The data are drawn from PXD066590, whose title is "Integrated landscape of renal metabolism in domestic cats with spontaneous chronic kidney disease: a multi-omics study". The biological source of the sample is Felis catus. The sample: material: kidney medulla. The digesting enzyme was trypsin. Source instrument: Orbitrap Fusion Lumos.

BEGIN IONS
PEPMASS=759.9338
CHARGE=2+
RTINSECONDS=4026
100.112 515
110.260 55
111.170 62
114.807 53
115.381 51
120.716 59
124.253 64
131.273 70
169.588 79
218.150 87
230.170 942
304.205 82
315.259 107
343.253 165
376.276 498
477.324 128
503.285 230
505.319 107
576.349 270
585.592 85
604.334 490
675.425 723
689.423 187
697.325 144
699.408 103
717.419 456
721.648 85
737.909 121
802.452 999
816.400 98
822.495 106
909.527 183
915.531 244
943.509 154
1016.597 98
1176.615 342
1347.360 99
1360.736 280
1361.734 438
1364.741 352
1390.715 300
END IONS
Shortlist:
- (+229.16)-LC(+57.02)TLPEAEK(+229.16) (99%)
Elemental formula: C61[13C]8H117N13[15N]2O20S; Monoisotopic mass: 1517.8529 Da; Intensity explained: 56%; Cleavages seen: 7 of 8; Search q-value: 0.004; Protein match: Albumin (ALB, P49064); Location: 537-545; Organism: Felis catus; Measured neutral mass: 1517.853 Da; Peptide ends: one end was not made by the enzyme; Order taken from the database: P5-E6
Fragment ions: 230.170 is intact tag | 315.259 is a1 | 343.253 is b1 | 376.276 is y1 | 503.285 is b2 | 505.319 is y2 | 576.349 is y3 | 604.334 is b3 | 689.423 is a4 | 699.408 is b4-H2O | 717.419 is b4 | 802.452 is y5 | 915.531 is y6 | 943.509 is b6 | 1016.597 is y7 | 1176.615 is y8